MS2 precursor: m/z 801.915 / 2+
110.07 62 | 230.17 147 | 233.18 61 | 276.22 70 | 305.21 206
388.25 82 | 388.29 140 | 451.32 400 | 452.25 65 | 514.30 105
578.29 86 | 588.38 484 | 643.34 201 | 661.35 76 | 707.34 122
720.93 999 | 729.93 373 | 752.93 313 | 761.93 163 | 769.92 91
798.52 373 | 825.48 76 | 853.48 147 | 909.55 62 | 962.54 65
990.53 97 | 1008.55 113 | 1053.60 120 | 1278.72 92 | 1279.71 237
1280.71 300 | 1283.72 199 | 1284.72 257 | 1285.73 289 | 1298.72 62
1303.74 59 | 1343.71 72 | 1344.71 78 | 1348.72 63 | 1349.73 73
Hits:
1) [+304.2071]-M[+15.9949]GS[+79.9663]EPIHK[+304.2071]: 0.99
Modified residues: a TMTpro tag on the N-terminus, oxidation on M1, phosphorylation on S3 and a TMTpro tag on K8
Chemical formula: C54[13C]14H114N13[15N]4O22PS
Calculated monoisotopic mass: 1601.8134 Da
Cleavages seen: 4 of 7
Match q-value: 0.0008
Protein's organism: Plasmodium falciparum
Order taken from the database: G2-E4, P5-I6
Fragment assignments:
110.07  immonium H
305.21  tag ion
451.32  y1
452.25  b1
578.29  b3-H3PO4
588.38  y2
707.34  b4-H3PO4
752.93  prec-H3PO4²⁺
769.92  prec-CH4SO²⁺
798.52  y4
909.55  y5-H2O
1053.60  y7-H3PO4

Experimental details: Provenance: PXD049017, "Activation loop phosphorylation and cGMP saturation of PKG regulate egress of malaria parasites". The sample is from Plasmodium falciparum 3D7. Peptides were generated by digestion with trypsin. Mass spectrometer Orbitrap Eclipse, fragmentation HCD.